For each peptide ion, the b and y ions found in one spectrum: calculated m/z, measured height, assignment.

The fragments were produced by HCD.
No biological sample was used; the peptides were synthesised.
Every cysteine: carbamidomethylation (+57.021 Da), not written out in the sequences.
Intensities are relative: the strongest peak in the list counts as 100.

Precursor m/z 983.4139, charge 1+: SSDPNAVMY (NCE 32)
182.081	2	y1
290.098	13	b3
313.122	8	y2
387.151	4	b4
501.194	12	b5
572.231	100	b6
671.299	52	b7
694.323	7	y6
802.340	5	b8

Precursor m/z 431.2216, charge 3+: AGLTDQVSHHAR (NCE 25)
129.066	5	b2
175.119	2	y1
192.111	1	y3 2+
242.150	5	b3
246.156	3	y2
260.641	1	y4 2+
304.157	2	y5 2+
343.198	2	b4
353.691	2	y6 2+
383.215	5	y3
417.720	9	y7 2+
458.225	1	b5
475.234	29	y8 2+
520.274	4	y4
525.757	100	y9 2+
559.273	1	b11 2+
582.299	23	y10 2+
586.283	1	b6
607.306	13	y5
610.810	45	y11 2+
706.374	5	y6
834.433	2	y7
949.460	1	y8
1046.501	1	b10
1050.508	1	y9

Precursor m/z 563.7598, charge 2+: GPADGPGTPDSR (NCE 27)
155.081	38	b2
175.119	3	y1
226.119	43	b3
262.151	100	y2
341.146	79	b4
365.180	9	y7 2+
377.178	2	y3
393.691	5	y8 2+
398.167	40	b5
451.204	2	y9 2+
474.231	79	y4
486.723	2	y10 2+
495.220	3	b6
535.249	28	y11 2+
552.241	5	b7
575.278	12	y5
632.300	12	y6
653.289	24	b8
729.353	98	y7
786.374	97	y8
865.369	34	b10
901.401	53	y9
952.401	1	b11
972.438	28	y10

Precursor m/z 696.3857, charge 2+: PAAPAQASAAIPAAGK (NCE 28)
147.113	5	y1
169.097	40	b2
204.134	11	y2
240.134	75	b3
275.171	9	y3
337.187	6	b4
346.208	3	y4
408.224	10	b5
443.261	88	y5
492.777	3	y11 2+
528.296	3	y12 2+
536.283	14	b6
556.345	8	y6
576.822	100	y13 2+
607.320	13	b7
612.341	53	y14 2+
627.382	11	y7
647.859	3	y15 2+
694.352	4	b8
698.420	10	y8
765.389	6	b9
785.452	26	y9
836.426	12	b10
856.489	30	y10
949.510	27	b11
984.547	11	y11
1055.584	9	y12
1152.637	51	y13
1188.637	2	b14
1223.674	5	y14
1294.711	3	y15

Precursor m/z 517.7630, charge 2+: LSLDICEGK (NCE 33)
147.113	21	y1
201.123	73	b2
204.134	18	y2
333.177	19	y3
417.705	8	y7 2+
429.234	19	b4
493.208	48	y4
606.292	58	y5
721.319	92	y6
834.403	85	y7
921.435	100	y8